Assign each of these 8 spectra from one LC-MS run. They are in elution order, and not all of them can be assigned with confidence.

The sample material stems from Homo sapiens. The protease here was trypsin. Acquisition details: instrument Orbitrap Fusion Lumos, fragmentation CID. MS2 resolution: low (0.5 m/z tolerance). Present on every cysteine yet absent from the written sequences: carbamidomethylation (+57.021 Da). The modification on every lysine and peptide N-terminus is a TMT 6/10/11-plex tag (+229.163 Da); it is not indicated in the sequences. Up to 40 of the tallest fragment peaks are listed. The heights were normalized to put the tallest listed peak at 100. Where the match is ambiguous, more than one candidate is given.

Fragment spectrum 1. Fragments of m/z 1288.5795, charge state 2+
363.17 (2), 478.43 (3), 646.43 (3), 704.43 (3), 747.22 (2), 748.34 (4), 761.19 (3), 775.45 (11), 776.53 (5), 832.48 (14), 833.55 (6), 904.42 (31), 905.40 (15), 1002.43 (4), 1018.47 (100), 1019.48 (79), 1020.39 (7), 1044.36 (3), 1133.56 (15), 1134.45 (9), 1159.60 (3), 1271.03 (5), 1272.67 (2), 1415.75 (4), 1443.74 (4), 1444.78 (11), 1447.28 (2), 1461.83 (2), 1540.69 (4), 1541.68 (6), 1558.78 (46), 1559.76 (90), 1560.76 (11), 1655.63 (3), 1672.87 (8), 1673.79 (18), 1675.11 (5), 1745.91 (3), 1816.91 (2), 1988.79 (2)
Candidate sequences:
* SGGGTGEEPGSQGLN[Deamidated]GEAGPEDSTR (probable)
Matched intensity: 67%
From protein: Protein phosphatase 1G (PPM1G, O15355)
Position in protein: 173-197
Taxon: Homo sapiens
Order not shown by the fragments: S1-G6, P9-L14, G16-E17, A18-G19, P20-E21, S23-R25
Assignments: 363.17 y_3, 478.43 y_4, 704.43 y_6, 832.48 y_8, 1018.47 y_10, 1133.56 y_11, 1672.87 y_17, 646.43 b_6, 775.45 b_7, 904.42 b_8, 1443.74 b_14, 1558.78 b_15, 1655.63 y_17-NH3, 1540.69 b_15-H2O, 1541.68 b_15-NH3, 1415.75 a_14, 776.53 b_7 M+1, 833.55 y_8 M+1, 905.40 b_8 M+1, 1019.48 y_10 M+1, 1134.45 y_11 M+1

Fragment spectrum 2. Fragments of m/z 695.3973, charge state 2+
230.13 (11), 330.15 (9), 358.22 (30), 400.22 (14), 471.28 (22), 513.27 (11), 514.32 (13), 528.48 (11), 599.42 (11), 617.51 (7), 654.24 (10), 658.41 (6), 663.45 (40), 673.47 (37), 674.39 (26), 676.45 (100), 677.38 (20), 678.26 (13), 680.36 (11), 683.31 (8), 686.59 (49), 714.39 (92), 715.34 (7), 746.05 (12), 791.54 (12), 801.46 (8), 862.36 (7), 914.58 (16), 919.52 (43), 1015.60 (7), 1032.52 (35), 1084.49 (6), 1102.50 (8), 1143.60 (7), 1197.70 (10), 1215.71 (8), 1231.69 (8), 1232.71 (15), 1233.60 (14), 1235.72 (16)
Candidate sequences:
* QLGADSLTSLR (confident)
Matched intensity: 63%
Order not shown by the fragments: T8-S9
Assignments: 676.45 y_6, 791.54 y_7, 862.36 y_8, 919.52 y_9, 1032.52 y_10, 358.22 b_1, 471.28 b_2, 528.48 b_3, 599.42 b_4, 714.39 b_5, 801.46 b_6, 914.58 b_7, 1102.50 b_9, 1215.71 b_10, 658.41 y_6-H2O, 1084.49 b_9-H2O, 1197.70 b_10-H2O, 686.59 precursor-H2O++, 677.38 y_6 M+1, 715.34 b_5 M+1

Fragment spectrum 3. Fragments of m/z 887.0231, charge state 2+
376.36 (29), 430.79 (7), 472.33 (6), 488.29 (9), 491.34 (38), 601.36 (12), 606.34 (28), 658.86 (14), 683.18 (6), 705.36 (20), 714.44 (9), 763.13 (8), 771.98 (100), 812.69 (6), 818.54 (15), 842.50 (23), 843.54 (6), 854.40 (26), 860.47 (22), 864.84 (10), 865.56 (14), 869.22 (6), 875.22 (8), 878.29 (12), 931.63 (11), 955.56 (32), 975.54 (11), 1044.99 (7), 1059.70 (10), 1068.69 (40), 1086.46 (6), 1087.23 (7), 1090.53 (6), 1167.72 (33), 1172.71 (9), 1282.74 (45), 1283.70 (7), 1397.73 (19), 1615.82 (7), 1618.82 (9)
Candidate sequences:
* IEELQLIVN[Deamidated]DK (confident)
Matched intensity: 57%
From protein: 26S proteasome regulatory subunit 8 (PSMC5, P62195)
Position in protein: 28-38
Taxon: Homo sapiens
Order not shown by the fragments: I1-E2
Assignments: 376.36 y_1, 491.34 y_2, 606.34 y_3, 705.36 y_4, 818.54 y_5, 931.63 y_6, 1059.70 y_7, 1172.71 y_8, 472.33 b_2, 601.36 b_3, 714.44 b_4, 842.50 b_5, 955.56 b_6, 1068.69 b_7, 1167.72 b_8, 1282.74 b_9, 1397.73 b_10, 878.29 precursor-H2O++, 843.54 b_5 M+1

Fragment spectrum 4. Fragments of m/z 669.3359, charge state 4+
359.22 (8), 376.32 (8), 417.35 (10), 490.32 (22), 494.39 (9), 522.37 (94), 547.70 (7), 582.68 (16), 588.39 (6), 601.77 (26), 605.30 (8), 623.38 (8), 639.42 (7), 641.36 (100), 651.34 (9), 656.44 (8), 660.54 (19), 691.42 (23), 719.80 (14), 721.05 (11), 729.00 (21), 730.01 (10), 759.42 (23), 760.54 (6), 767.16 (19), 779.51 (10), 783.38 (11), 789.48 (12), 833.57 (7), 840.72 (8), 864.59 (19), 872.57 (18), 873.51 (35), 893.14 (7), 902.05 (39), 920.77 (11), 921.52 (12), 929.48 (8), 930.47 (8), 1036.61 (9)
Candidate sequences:
* GIGMGNIGPAGMGMEGIGFGINK with a calcium ion in place of two protons (+37.947 Da); the site is not settled (probable)
From protein: Heterogeneous nuclear ribonucleoprotein M (HNRNPM, P52272)
Position in protein: 323-345
Taxon: Homo sapiens
Assignments: 376.32 y_1, 490.32 y_2, 660.54 y_4, 864.59 y_6, 789.48 y_13++, 873.51 y_15++, 902.05 y_16++, 588.39 b_4, 759.42 b_6, 872.57 b_7, 929.48 b_8, 1036.61 b_20++, 359.22 y_1-NH3, 893.14 y_16-H2O++, 760.54 b_6 M+1

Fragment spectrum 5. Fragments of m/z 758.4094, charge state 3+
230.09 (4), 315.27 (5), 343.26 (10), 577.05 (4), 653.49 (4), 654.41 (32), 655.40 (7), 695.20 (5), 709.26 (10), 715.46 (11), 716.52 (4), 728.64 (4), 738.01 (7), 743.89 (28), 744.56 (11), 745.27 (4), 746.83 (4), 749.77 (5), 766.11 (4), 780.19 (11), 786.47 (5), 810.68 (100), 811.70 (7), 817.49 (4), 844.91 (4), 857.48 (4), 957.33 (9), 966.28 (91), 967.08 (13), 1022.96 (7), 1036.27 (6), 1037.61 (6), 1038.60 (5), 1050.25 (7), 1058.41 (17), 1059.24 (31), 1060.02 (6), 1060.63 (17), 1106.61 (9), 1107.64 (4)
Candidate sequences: no reliable match

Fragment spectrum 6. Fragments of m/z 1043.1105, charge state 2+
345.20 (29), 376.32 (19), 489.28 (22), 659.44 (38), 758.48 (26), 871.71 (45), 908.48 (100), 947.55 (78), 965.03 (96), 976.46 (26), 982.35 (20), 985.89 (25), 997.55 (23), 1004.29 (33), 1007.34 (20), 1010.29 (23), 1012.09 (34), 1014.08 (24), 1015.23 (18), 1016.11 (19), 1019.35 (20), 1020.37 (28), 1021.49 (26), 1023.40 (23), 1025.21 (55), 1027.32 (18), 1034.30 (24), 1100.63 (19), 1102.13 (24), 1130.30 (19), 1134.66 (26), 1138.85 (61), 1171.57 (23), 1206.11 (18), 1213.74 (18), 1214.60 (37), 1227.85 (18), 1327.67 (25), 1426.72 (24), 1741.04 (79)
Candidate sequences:
* N[Deamidated]AGNCLSPAVIVGLLK (likely)
* NAGN[Deamidated]CLSPAVIVGLLK (unlikely)
Too few site-determining ions to place the modification firmly.
From protein: D-3-phosphoglycerate dehydrogenase (PHGDH, O43175)
Position in protein: 365-380
Taxon: Homo sapiens
Assignments, assuming the first: 376.32 y_1, 489.28 y_2, 659.44 y_4, 758.48 y_5, 871.71 y_6, 1138.85 y_9, 1741.04 y_15, 345.20 b_1, 947.55 b_7, 1214.60 b_10, 1327.67 b_11, 1426.72 b_12, 1034.30 precursor-H2O++

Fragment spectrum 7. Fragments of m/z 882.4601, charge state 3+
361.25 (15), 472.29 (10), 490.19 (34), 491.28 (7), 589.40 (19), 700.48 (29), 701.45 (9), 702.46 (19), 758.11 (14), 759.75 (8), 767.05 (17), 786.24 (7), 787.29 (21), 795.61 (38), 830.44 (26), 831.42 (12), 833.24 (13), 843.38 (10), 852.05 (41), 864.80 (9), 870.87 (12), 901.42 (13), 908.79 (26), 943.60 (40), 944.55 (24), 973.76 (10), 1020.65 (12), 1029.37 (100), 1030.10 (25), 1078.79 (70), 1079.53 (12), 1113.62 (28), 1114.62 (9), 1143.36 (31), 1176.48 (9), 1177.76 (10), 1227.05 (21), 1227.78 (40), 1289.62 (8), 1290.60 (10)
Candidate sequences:
* ELDLSNN[Deamidated]CLGDAGILQLVESVR (likely)
* ELDLSN[Deamidated]NCLGDAGILQLVESVR (unlikely)
Too few site-determining ions to place the modification firmly.
From protein: Ribonuclease inhibitor (RNH1, P13489)
Position in protein: 402-423
Taxon: Homo sapiens
Assignments, assuming the first: 361.25 y_3, 490.19 y_4, 589.40 y_5, 702.46 y_6, 830.44 y_7, 943.60 y_8, 1113.62 y_10, 973.76 y_18++, 1030.10 y_19++, 700.48 b_4, 787.29 b_5, 901.42 b_6, 1176.48 b_8, 1289.62 b_9, 767.05 b_12++, 795.61 b_13++, 852.05 b_14++, 908.79 b_15++, 1029.37 b_17++, 1078.79 b_18++, 1143.36 b_19++, 758.11 b_12-H2O++, 786.24 b_13-H2O++, 1177.76 b_20-H2O++, 1227.05 b_21-H2O++, 472.29 b_2 or y_4-H2O, 491.28 y_4 M+1, 701.45 b_4 M+1, 831.42 y_7 M+1, 944.55 y_8 M+1, 1114.62 y_10 M+1

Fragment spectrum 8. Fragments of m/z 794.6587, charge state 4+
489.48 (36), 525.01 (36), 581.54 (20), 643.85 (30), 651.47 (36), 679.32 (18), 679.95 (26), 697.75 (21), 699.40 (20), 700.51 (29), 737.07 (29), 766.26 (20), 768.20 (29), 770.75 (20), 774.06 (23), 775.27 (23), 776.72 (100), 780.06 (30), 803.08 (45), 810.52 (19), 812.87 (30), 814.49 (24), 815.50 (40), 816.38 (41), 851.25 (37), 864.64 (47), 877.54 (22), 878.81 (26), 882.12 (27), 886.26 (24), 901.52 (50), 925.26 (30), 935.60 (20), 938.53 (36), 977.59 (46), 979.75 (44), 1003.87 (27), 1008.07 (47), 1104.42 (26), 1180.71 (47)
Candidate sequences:
* SADFVVEAIGDDVGTLGFSVEGPSQAK and a sodium ion in place of a proton (+21.982 Da), position not fixed by the fragments (possible)
Assignments: 816.38 y_6, 679.32 y_11++, 864.64 y_15++, 979.75 y_17++, 1008.07 y_18++, 977.59 b_7, 581.54 b_9++, 803.08 b_14++, 938.53 b_17++, 1180.71 b_21++